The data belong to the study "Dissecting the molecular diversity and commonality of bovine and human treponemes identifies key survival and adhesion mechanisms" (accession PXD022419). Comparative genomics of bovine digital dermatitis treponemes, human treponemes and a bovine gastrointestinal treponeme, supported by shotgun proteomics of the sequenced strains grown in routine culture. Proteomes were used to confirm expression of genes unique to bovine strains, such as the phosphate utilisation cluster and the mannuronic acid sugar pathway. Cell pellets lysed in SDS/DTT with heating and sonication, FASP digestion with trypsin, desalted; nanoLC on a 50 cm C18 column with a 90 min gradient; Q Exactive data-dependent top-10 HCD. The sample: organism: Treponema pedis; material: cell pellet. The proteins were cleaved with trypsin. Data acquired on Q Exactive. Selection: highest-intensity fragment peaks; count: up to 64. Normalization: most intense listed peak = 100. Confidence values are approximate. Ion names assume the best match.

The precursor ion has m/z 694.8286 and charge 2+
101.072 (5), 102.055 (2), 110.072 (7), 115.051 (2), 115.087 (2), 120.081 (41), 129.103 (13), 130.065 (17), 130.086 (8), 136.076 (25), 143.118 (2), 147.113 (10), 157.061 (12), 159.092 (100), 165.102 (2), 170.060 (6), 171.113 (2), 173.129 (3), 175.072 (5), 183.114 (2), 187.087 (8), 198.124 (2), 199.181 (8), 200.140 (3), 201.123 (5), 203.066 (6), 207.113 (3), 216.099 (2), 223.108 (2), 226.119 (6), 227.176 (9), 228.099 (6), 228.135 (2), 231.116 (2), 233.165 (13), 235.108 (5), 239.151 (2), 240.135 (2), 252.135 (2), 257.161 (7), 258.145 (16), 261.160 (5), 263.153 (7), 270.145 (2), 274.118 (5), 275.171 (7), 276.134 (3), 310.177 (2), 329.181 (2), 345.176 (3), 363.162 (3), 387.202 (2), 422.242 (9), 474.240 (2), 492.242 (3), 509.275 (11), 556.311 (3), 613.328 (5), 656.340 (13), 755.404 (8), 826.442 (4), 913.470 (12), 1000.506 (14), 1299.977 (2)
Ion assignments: y1 147.113, y2 275.171, y3 422.242, y4 509.275, y5 656.340, y6 755.404, y7 826.442, y8 913.470, y9 1000.506, b2 203.066, y1-H2O 129.103, y1-NH3 130.086, y2-H2O 257.161, y2-NH3 258.145, y4-NH3 492.242, a2 175.072, int AV-CO 143.118, int AV 171.113, int FS-CO 207.113, int FS 235.108, int WS 274.118, int FQ 276.134, int SSAV 345.176, imm(Q) 101.072, imm(F) 120.081, imm(W) 159.092
Suggested sequence: SDWSSAVFSFQK (0.99)
PTMs: none; Formula: C64H89N15O20; Monoisotopic mass: 1387.6408 Da; Precursor mass error: +1.3 ppm; Bond coverage: 10 of 11; Source protein: Uncharacterized protein (TPE_1131, S5ZM22); Order not fixed by the main ion series: S1-D2